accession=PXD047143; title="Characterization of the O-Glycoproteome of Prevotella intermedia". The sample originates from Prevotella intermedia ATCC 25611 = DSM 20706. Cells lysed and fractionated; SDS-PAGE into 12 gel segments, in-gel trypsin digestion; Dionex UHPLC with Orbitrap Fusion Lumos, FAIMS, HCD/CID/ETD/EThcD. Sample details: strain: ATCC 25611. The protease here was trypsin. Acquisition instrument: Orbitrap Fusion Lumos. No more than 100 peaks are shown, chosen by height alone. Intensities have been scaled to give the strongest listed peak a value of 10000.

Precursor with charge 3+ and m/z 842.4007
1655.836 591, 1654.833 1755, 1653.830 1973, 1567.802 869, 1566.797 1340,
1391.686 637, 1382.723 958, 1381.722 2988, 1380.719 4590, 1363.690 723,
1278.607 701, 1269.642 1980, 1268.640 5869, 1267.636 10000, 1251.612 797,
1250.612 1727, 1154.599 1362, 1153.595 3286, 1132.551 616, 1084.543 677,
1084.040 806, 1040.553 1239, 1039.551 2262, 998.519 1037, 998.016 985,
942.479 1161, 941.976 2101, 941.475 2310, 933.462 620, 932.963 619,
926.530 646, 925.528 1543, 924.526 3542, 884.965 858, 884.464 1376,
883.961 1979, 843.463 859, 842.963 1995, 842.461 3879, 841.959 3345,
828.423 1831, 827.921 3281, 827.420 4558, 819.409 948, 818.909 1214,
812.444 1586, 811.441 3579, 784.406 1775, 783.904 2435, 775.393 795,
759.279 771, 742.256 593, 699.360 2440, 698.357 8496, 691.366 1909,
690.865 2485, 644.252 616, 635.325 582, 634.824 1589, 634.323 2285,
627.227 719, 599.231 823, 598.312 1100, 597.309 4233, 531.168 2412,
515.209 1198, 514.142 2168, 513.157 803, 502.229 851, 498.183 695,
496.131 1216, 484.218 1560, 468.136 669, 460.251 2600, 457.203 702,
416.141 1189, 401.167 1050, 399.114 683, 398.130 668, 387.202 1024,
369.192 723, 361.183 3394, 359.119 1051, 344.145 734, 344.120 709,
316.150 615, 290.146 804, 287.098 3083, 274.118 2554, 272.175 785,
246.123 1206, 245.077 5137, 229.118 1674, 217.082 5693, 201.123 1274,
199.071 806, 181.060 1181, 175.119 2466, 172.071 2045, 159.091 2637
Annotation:
mz,ion
159.09,immonium W
172.07,int NG
175.12,y1
201.12,int IS
217.08,a2
229.12,int DI
245.08,b2
246.12,int SW-CO
274.12,int SW
287.10,int NGD
290.15,y2
316.15,int DIS
344.12,int NND
344.15,int DID
359.12,b3
361.18,y3
369.19,int ISW-H2O
387.20,int ISW
398.13,b4-H2O
399.11,b4-NH3
401.17,int GDID
416.14,b4
457.20,int INND
460.25,y4
502.23,int DISW
513.16,b5-H2O
514.14,b5-NH3
531.17,b5
597.31,y5
598.31,y5 13C
627.23,b6-NH3
634.32,y11 2+
634.82,y11 2+ 13C
635.33,y11 2+ 13C2
644.25,b6
690.87,y12 2+
691.37,y12 2+ 13C
698.36,y6
699.36,y6 13C
742.26,b7-NH3
759.28,b7
775.39,y13-NH3 2+
783.90,y13 2+
784.41,y13 2+ 13C
811.44,y7
812.44,y7 13C
818.91,y14-NH3 2+
819.41,y14-NH3 2+ 13C
827.42,y14 2+
827.92,y14 2+ 13C
828.42,y14 2+ 13C2
883.96,y15 2+
884.46,y15 2+ 13C
884.97,y15 2+ 13C2
924.53,y8
925.53,y8 13C
926.53,y8 13C2
932.96,y16-NH3 2+
933.46,y16-NH3 2+ 13C
941.48,y16 2+
941.98,y16 2+ 13C
942.48,y16 2+ 13C2
998.02,y17 2+
998.52,y17 2+ 13C
1039.55,y9
1040.55,y9 13C
1084.04,y19 2+
1084.54,y19 2+ 13C
1132.55,y20-NH3 2+
1153.60,y10
1154.60,y10 13C
1250.61,y11-NH3
1251.61,y11-NH3 13C
1267.64,y11
1268.64,y11 13C
1269.64,y11 13C2
1363.69,y12-NH3
1380.72,y12
1381.72,y12 13C
1382.72,y12 13C2
1566.80,y13
1567.80,y13 13C
1653.83,y14
1654.83,y14 13C
1655.84,y14 13C2
Peptide matches:
1. DENGDIDISWINNDLITHVADR (99%)
Modifications: none
Explained intensity: 89%
Bond coverage: 20 of 21
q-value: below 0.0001
Order not shown by the fragments: D1-E2